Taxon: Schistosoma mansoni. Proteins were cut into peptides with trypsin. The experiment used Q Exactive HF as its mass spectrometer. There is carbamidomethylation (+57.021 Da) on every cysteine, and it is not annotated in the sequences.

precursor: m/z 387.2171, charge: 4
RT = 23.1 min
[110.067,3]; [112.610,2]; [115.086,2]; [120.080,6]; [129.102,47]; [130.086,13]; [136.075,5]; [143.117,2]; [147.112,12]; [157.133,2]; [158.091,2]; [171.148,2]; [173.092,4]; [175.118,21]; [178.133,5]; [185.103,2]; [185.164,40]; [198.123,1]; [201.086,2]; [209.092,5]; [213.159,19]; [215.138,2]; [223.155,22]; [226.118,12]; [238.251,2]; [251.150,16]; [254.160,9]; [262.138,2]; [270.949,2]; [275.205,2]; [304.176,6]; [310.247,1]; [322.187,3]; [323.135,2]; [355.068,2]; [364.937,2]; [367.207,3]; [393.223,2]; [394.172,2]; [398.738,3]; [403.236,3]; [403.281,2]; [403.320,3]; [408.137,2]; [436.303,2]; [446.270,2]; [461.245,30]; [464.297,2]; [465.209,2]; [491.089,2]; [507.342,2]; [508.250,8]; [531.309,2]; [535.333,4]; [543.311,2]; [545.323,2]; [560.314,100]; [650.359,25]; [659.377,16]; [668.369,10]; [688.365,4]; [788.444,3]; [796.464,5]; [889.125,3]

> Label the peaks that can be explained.
147.112	y(1) +K
262.138	y(2) +D
543.311	y(5) +PIA
796.464	y(7) +PR
398.738	y(7)^2
251.150	b(2) +HI
322.187	b(3) +A
393.223	b(4) +A
508.250	b(5) +D
129.102	y(1)-H2O
130.086	y(1)-NH3
304.176	b(3)-H2O
223.155	a(2)

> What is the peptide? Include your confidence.
HIAADNKPRPIADK (almost certain, 99%)

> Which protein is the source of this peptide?
Ras suppressor protein 1 (A0A5K4FEG8), residues 253 to 266.

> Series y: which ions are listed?
y1, y2, y5 and y7.

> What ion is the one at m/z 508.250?
The m/z 508.250 peak is b(5), meaning the first 5 residues (HIAAD), charge 1+.

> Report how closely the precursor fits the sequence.
Taking 387.2179 as the calculated m/z, the error equals -2.0 ppm.